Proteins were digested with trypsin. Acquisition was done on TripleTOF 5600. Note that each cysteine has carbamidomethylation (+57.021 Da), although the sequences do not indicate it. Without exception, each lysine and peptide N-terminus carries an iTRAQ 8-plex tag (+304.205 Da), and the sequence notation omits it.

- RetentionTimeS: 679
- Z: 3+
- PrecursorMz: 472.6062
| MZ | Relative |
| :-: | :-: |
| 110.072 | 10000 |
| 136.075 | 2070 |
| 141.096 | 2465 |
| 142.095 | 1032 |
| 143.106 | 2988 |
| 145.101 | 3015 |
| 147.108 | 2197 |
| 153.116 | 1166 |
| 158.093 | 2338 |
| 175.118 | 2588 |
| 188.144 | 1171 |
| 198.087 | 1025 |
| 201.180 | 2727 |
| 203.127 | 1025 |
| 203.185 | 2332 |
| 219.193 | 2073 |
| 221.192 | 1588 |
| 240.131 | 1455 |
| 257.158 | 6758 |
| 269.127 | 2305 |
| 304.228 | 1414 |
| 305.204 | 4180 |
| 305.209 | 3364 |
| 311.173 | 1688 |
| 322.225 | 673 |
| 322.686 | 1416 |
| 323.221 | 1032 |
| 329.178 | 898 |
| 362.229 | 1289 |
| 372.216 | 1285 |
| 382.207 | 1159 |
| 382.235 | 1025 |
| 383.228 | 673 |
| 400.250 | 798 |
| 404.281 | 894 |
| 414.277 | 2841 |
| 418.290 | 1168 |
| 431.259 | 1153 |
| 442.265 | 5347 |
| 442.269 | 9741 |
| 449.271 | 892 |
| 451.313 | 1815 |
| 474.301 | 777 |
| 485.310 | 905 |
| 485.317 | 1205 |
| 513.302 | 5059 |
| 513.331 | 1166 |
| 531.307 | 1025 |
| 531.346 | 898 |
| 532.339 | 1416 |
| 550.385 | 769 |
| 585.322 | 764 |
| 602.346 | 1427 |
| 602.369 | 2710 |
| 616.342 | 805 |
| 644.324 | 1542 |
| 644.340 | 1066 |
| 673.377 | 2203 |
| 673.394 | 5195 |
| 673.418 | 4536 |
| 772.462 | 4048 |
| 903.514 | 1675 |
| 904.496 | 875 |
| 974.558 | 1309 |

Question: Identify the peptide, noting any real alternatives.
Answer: HAMVAAGSLVR 0.99

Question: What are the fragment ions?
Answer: 110.072: imm(H); 158.093: y1-17; 175.118: y1; 257.158: b2(2+); 305.209: cleaved tag; 322.686: b3(2+); 329.178: AGSL internal; 372.216: b4(2+); 414.277: a1; 442.269: b1; 474.301: y4; 485.317: a2; 513.302: b2; 531.307: y5; 585.322: y6-17; 602.369: y6; 616.342: a3; 644.340: b3; 673.394: y7; 772.462: y8; 903.514: y9; 974.558: y10